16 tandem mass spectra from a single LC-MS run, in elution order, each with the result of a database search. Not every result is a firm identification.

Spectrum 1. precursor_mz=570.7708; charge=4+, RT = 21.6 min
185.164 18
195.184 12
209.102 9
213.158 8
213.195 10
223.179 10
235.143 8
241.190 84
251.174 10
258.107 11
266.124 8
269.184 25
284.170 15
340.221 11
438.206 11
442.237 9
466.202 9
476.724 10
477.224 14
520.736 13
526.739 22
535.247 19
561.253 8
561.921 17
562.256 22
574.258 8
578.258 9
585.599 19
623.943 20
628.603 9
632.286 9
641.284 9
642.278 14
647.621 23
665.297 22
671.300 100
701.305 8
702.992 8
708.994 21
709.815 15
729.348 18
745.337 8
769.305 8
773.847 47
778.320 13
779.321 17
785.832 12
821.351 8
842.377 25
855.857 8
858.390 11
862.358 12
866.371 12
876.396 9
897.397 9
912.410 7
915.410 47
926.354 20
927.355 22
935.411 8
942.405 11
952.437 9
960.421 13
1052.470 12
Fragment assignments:
284.170 y2
442.237 y4
729.348 y7
858.390 y8
915.410 y9
1052.470 y10
526.739 y10 2+
562.256 y11 2+
709.815 y14 2+
745.337 y15 2+
773.847 y16 2+
842.377 y17 2+
561.921 y17 3+
585.599 y18 3+
935.411 y19 2+
623.943 y19 3+
647.621 y20 3+
671.300 y21 3+
708.994 y22 3+
269.184 b2
340.221 b3
897.397 y9-H2O
632.286 y13-H2O 2+
701.305 y14-NH3 2+
251.174 b2-H2O
241.190 a2
209.102 int(AH)
258.107 int(AAD)
266.124 int(AHG)
Candidates:
  [Acetyl]-ILAADAHGAHGTAHGESAEASHK: low, 60%

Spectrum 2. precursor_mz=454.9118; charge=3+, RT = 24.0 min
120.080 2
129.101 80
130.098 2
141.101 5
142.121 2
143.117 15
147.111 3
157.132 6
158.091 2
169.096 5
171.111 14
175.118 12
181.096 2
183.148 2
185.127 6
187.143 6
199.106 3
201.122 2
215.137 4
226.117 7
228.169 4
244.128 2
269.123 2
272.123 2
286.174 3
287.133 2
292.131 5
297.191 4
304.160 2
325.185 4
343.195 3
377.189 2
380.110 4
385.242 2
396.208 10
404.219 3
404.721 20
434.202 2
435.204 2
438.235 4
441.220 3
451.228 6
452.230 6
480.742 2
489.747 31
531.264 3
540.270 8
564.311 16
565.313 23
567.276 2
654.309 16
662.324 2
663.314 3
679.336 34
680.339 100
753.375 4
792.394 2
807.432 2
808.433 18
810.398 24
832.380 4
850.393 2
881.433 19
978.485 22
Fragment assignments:
147.111 y1
438.235 y3
567.276 y4
654.309 y5
753.375 y6
377.189 y6 2+
810.398 y7
881.433 y8
441.220 y8 2+
978.485 y9
489.747 y9 2+
540.270 y10 2+
171.111 b2
385.242 b4
129.101 y1-H2O
792.394 y7-H2O
480.742 y9-H2O 2+
531.264 y10-H2O 2+
143.117 a2
226.117 int(PAG)
244.128 int(GVS)
286.174 int(ALT)
325.185 int(PAGV)
380.110 int(SEM[Dioxidation])
Candidates:
  VALTPAGVSEM[Dioxidation]KK: fairly high, 90%

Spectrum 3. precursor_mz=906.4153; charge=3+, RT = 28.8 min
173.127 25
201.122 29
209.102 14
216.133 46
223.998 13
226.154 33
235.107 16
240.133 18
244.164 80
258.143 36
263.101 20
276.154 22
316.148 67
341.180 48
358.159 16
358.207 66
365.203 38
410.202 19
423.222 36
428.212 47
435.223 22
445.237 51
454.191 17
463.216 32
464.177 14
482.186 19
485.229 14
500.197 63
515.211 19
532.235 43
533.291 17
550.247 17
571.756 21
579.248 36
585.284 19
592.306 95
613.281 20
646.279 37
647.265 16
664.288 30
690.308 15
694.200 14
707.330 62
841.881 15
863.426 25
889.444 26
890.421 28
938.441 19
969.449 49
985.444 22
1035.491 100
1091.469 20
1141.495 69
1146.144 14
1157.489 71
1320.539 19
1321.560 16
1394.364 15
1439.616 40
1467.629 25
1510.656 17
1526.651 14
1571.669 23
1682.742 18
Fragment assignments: no assignments
Candidates: unassigned

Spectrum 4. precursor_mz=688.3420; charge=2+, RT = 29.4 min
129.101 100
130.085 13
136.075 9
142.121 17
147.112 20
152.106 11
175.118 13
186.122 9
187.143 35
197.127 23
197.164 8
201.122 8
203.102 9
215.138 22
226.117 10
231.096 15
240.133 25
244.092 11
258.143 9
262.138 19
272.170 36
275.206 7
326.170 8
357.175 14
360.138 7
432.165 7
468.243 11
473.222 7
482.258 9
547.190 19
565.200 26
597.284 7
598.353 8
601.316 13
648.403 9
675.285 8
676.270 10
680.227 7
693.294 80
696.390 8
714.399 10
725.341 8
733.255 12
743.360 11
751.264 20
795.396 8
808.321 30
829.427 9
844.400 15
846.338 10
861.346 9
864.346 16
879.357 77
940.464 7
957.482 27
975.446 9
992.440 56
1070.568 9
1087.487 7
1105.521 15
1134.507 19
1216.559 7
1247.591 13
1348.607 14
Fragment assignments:
175.118 y1
743.360 y5
1134.507 y8
1247.591 y9
136.075 imm. Y
Candidates:
  KLDM[Dioxidation]IIYYER: low, 40%

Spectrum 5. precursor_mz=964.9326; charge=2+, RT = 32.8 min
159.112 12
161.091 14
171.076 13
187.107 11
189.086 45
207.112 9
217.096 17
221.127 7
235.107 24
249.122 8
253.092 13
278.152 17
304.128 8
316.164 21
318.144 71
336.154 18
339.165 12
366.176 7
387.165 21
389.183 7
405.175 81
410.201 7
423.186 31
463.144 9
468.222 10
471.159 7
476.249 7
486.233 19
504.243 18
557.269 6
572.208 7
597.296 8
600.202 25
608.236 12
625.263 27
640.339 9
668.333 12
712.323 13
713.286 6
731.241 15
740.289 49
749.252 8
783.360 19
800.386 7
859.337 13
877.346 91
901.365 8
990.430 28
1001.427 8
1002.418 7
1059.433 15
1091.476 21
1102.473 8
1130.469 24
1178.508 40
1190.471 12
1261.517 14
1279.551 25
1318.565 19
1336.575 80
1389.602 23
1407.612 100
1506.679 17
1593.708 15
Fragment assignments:
278.152 y2
625.263 y4
740.289 y5
877.346 y6
990.430 y7
1091.476 y8
1178.508 y9
1279.551 y10
1336.575 y11
1407.612 y12
1506.679 y13
1593.708 y14
189.086 b2
336.154 b3
423.186 b4
389.183 y3-H2O
608.236 y4-NH3
859.337 y6-H2O
1318.565 y11-H2O
1389.602 y12-H2O
171.076 b2-H2O
318.144 b3-H2O
405.175 b4-H2O
504.243 b5-H2O
161.091 a2
159.112 int(SV-CO)
187.107 int(SV)
207.112 int(FS-CO)
217.096 int(FS-H2O)
221.127 int(TF-CO)
235.107 int(FS)
249.122 int(TF)
253.092 int(HD)
366.176 int(LHD)
463.144 int(DW[Dioxidation]E)
471.159 int(HDW[Dioxidation])
600.202 int(HDW[Dioxidation]E)
Candidates:
  STFSVAGTSTLHDW[Dioxidation]EMK: fairly high, 90%

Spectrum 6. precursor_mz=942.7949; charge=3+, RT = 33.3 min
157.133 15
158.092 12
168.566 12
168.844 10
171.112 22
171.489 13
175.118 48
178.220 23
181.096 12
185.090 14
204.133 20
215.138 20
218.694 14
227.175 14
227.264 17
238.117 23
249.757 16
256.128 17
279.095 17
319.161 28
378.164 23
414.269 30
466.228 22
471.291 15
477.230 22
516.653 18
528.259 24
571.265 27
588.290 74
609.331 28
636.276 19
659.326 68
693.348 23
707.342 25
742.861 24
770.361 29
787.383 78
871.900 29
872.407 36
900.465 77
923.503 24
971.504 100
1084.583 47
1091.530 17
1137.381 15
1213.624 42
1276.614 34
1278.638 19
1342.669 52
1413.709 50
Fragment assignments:
175.118 y1
588.290 y6
659.326 y7
787.383 y8
900.465 y9
971.504 y10
1084.583 y11
1213.624 y12
1342.669 y13
1413.709 y14
171.112 b2
609.331 b6
1091.530 b10
1276.614 b12
707.342 b13 2+
742.861 b14 2+
871.900 b16 2+
158.092 y1-NH3
571.265 y6-NH3
770.361 y8-NH3
227.175 int(IL)
872.407 b16 2+ iso1
Candidates:
  GILSTHLH[Oxidation]SEGQHAEELALQAPGMGAR: low, 60%
  GILSTHLHSEGQH[Oxidation]AEELALQAPGMGAR: very low, 5%

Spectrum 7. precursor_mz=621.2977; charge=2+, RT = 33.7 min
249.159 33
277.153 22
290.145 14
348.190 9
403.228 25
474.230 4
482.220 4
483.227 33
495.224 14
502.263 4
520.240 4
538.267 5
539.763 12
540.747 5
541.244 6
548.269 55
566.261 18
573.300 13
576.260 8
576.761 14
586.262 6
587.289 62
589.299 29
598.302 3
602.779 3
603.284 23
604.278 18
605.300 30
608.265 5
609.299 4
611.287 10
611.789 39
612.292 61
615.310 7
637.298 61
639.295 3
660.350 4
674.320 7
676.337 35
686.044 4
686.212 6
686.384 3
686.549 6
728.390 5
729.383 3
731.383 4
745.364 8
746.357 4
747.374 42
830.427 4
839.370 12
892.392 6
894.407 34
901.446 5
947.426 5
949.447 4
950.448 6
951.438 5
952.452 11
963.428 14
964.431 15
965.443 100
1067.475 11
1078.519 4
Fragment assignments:
290.145 y2
403.228 y3
605.300 y4
676.337 y5
747.374 y6
894.407 y7
965.443 y8
483.227 y8 2+
1078.519 y9
539.763 y9 2+
277.153 b2
348.190 b3
495.224 b4
566.261 b5
637.298 b6
839.370 b7
952.452 b8
1067.475 b9
587.289 y4-H2O
901.446 y8-CH4SO
947.426 y8-H2O
502.263 b5-CH4SO
573.300 b6-CH4SO
249.159 a2
538.267 a5
609.299 a6
589.299 p-CH4SO 2+
612.292 p-H2O 2+
Candidates:
  YLAM[Oxidation]AAW[Oxidation]LDR: fairly high, 90%

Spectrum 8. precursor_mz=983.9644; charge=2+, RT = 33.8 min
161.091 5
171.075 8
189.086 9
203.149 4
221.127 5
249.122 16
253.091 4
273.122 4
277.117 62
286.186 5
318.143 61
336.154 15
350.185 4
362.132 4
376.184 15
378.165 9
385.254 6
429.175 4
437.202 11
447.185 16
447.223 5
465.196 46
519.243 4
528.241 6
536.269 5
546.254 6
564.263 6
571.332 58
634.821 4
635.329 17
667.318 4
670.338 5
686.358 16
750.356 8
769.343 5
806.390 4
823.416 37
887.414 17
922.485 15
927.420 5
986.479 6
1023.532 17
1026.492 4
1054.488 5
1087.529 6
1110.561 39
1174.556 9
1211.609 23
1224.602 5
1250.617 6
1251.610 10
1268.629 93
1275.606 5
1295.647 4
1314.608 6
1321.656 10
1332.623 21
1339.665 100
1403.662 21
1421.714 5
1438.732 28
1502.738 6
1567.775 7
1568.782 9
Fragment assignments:
203.149 y1
350.185 y2
635.329 y4
750.356 y5
887.414 y6
986.479 y7
1087.529 y8
1174.556 y9
1275.606 y10
1403.662 y12
1502.738 y13
189.086 b2
336.154 b3
465.196 b4
564.263 b5
286.186 y2-CH4SO
385.254 y3-CH4SO
571.332 y4-CH4SO
686.358 y5-CH4SO
823.416 y6-CH4SO
922.485 y7-CH4SO
1023.532 y8-CH4SO
1110.561 y9-CH4SO
1211.609 y10-CH4SO
1268.629 y11-CH4SO
1339.665 y12-CH4SO
1438.732 y13-CH4SO
1567.775 y14-CH4SO
171.075 b2-H2O
318.143 b3-H2O
447.185 b4-H2O
546.254 b5-H2O
161.091 a2
437.202 a4
536.269 a5
376.184 int(FEV)
378.165 int(TFE)
447.223 int(FEVA)
1568.782 y14-CH4SO iso1
Candidates:
  STFEVAGTSTVHDWVM[Oxidation]R[Dimethyl]: fairly high, 85%

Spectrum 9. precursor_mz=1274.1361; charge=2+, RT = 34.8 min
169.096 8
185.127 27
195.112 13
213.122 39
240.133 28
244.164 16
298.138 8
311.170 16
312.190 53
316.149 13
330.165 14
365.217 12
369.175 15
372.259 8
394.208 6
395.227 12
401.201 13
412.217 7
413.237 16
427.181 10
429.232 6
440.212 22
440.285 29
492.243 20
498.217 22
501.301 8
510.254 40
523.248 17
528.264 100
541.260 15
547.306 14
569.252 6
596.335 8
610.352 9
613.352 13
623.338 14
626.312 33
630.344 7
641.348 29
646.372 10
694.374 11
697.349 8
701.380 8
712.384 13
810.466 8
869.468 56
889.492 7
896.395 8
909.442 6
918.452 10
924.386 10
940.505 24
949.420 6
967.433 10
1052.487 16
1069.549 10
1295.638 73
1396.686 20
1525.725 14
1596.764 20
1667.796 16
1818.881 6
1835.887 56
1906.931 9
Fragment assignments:
244.164 y2
372.259 y3
501.301 y4
630.344 y5
701.380 y6
869.468 y8
940.505 y9
1069.549 y10
1295.638 y12
1396.686 y13
1525.725 y14
1596.764 y15
1667.796 y16
1835.887 y18
918.452 y18 2+
1906.931 y19
213.122 b2
312.190 b3
413.237 b4
528.264 b5
641.348 b6
712.384 b7
1818.881 y18-NH3
909.442 y18-H2O 2+
195.112 b2-H2O
395.227 b4-H2O
510.254 b5-H2O
623.338 b6-H2O
694.374 b7-H2O
185.127 a2
613.352 a6
169.096 int(AP)
240.133 int(APA)
298.138 int(EAP)
311.170 int(APAA)
316.149 int(VTD)
330.165 int(TDL)
369.175 int(EAPA)
401.201 int(TDLA)
427.181 int(PEEA)
429.232 int(LVTD)
440.212 int(PAAAE)
498.217 int(PAAEE)
541.260 int(PAAAET)
626.312 int(PAAEEK)
Candidates:
  [Acetyl]-GLVTDLAPAAAETPEEAPAAEEKPK: fairly high, 90%

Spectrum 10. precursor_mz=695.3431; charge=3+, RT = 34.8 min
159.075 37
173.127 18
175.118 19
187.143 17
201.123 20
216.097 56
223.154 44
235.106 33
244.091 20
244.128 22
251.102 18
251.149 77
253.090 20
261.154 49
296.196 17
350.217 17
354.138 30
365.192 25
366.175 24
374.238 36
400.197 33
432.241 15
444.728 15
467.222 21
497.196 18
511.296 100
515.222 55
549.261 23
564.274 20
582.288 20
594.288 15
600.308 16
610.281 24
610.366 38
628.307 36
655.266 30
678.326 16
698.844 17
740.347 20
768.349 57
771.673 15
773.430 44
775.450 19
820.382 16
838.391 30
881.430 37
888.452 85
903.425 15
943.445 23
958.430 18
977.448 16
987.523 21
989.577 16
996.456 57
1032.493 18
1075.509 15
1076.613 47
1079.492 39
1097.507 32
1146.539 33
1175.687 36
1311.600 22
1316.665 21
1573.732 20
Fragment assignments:
261.154 y2
374.238 y3
511.296 y4
610.366 y5
773.430 y6
888.452 y7
444.728 y7 2+
987.523 y8
159.075 b2
655.266 b6
768.349 b7
881.430 b8
996.456 b9
1097.507 b10
549.261 b10 2+
1311.600 b12
1573.732 b14
244.128 y2-NH3
1079.492 b10-H2O
903.425 b16-H2O 2+
173.127 int(TV-CO)
201.123 int(TV)
223.154 int(HL-CO)
251.149 int(HL)
253.090 int(DH)
350.217 int(VHL)
354.138 int(TDH)
365.192 int(HLN)
366.175 int(DHL)
400.197 int(YVH)
467.222 int(TDHL)
497.196 int(E[Methyl]TDH)
515.222 int(DYVH)
Candidates:
  SAE[Methyl]TDHLLDTVDYVHLNK: medium, 80%
  SAETD[Methyl]HLLDTVDYVHLNK: very low, 5%

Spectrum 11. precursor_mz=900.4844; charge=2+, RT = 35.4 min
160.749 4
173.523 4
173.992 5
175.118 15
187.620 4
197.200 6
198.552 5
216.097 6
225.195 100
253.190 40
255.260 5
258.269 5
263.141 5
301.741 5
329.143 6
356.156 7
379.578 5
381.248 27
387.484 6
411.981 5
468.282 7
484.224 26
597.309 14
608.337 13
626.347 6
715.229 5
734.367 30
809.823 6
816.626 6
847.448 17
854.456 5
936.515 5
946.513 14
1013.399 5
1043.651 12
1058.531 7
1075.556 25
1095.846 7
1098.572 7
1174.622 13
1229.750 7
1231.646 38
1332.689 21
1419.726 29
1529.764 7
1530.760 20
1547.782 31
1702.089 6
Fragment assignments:
175.118 y1
484.224 y4
597.309 y5
734.367 y6
847.448 y7
946.513 y8
1075.556 y9
1174.622 y10
1231.646 y11
1332.689 y12
1419.726 y13
1547.782 y14
253.190 b2
381.248 b3
468.282 b4
626.347 b6
854.456 b8
1058.531 y9-NH3
1529.764 y14-H2O
1530.760 y14-NH3
608.337 b6-H2O
225.195 a2
216.097 int(QS)
Candidates:
  [Delta:H(2)C(2)]-IIQSTGVEVIHLGHDR: fairly high, 85%

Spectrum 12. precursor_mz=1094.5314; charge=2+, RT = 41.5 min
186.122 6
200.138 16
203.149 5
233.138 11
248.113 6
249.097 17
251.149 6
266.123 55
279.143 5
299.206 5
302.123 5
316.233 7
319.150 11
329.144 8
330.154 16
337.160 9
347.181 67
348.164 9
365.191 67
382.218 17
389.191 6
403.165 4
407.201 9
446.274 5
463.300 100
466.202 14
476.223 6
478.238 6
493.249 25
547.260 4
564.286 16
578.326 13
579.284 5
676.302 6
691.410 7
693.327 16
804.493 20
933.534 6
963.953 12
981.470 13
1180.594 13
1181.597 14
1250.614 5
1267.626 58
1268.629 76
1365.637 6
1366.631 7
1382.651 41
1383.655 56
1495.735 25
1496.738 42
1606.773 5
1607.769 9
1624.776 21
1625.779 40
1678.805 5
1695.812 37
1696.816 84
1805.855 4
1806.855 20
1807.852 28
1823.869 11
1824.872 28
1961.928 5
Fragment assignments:
203.149 y1
316.233 y2
463.300 y3
578.326 y4
691.410 y5
804.493 y6
933.534 y7
1180.594 y9
1267.626 y10
1382.651 y11
1495.735 y12
1624.776 y13
1695.812 y14
1823.869 y15
365.191 b3
493.249 b4
564.286 b5
693.327 b6
186.122 y1-NH3
299.206 y2-NH3
446.274 y3-NH3
1365.637 y11-NH3
1606.773 y13-H2O
1805.855 y15-H2O
1806.855 y15-NH3
347.181 b3-H2O
348.164 b3-NH3
476.223 b4-NH3
547.260 b5-NH3
676.302 b6-NH3
200.138 a2
251.149 int(IH)
266.123 int(HQ)
329.144 int(QAE)
337.160 int(HQA)
403.165 int(C[Carbamidomethyl]EL)
466.202 int(HQAE)
1181.597 y9 iso1
1268.629 y10 iso1
1366.631 y11-NH3 iso1
1383.655 y11 iso1
1496.738 y12 iso1
1607.769 y13-H2O iso1
1625.779 y13 iso1
1807.852 y15-NH3 iso1
Candidates:
  NIHQAEIDSSC[Carbamidomethyl]ELIDFLR[Dimethyl]: fairly high, 90%

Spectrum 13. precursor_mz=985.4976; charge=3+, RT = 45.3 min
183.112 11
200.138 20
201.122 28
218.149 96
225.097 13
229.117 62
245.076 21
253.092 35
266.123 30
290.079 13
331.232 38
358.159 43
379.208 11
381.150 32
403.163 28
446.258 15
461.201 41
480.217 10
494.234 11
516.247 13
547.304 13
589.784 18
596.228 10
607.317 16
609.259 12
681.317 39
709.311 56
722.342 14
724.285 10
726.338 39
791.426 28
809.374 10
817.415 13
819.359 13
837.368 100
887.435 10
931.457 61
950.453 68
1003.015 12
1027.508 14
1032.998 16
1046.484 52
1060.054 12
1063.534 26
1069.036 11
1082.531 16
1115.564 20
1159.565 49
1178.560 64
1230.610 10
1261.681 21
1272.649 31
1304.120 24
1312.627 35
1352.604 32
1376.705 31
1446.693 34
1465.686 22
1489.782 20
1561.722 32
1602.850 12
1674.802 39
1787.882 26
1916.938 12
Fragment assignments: no assignments
Candidates: unknown

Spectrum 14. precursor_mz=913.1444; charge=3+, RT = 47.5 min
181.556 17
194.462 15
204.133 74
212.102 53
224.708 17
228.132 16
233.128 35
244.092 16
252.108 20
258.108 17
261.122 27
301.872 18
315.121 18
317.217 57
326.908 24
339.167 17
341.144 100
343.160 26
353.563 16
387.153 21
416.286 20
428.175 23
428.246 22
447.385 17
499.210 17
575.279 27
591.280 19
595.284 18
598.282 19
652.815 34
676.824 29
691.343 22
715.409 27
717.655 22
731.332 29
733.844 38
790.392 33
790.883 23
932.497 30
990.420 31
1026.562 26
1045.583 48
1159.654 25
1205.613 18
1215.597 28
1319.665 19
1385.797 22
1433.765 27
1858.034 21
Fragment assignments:
204.133 y2
317.217 y3
416.286 y4
932.497 y9
1045.583 y10
1385.797 y13
261.122 b2
731.332 b6
1215.597 b10
676.824 b11 2+
733.844 b12 2+
790.392 b13 2+
233.128 a2
341.144 int(PNE)
343.160 int(NEV)
428.246 int(NTVI)
Candidates:
  YPNEVQEELLHNLLLASE[Methyl]NTVIGK: very low, 35%

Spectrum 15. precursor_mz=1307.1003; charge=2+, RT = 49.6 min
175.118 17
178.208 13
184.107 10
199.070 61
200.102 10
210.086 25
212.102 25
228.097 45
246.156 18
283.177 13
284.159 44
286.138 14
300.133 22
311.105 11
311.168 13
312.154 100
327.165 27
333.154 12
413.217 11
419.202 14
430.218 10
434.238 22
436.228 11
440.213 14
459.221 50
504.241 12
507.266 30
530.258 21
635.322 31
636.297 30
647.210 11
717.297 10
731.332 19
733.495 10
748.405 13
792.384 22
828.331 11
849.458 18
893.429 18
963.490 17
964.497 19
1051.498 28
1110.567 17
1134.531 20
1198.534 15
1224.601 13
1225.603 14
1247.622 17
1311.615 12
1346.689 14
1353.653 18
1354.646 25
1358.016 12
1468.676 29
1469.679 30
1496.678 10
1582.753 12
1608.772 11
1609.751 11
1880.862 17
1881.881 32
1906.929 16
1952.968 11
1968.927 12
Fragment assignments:
434.238 y3
636.297 y5
792.384 y7
893.429 y8
1051.498 y10
1198.534 y11
1311.615 y12
228.097 b2
327.165 b3
828.331 b7
1134.531 y11-CH4SO
1247.622 y12-CH4SO
1346.689 y13-CH4SO
1608.772 y15-CH4SO
210.086 b2-H2O
200.102 a2
504.241 int(QIDF)
Candidates:
  [Acetyl]-NAVEEDQIDFVIM[Oxidation]GTTGVSDWTK: very low, 35%

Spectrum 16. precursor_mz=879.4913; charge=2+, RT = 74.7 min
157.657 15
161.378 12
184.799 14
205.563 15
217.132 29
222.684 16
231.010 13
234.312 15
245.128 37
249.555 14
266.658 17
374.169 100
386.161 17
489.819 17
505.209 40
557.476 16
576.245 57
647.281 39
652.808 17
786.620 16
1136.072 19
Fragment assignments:
245.128 b2
374.169 b3
505.209 b4
576.245 b5
647.281 b6
217.132 a2
Candidates:
  [Delta:H(2)C(2)]-FAEMAALIEGVLAAVVK: low, 40%

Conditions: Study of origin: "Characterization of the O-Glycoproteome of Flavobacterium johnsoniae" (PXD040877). Organism: Flavobacterium johnsoniae UW101. The sample: strain: UW101; material: soluble fraction; extract: SDS-PAGE gel bands, trypsin digest. The enzyme used for digestion was trypsin. Instrument of acquisition: Orbitrap Fusion Lumos.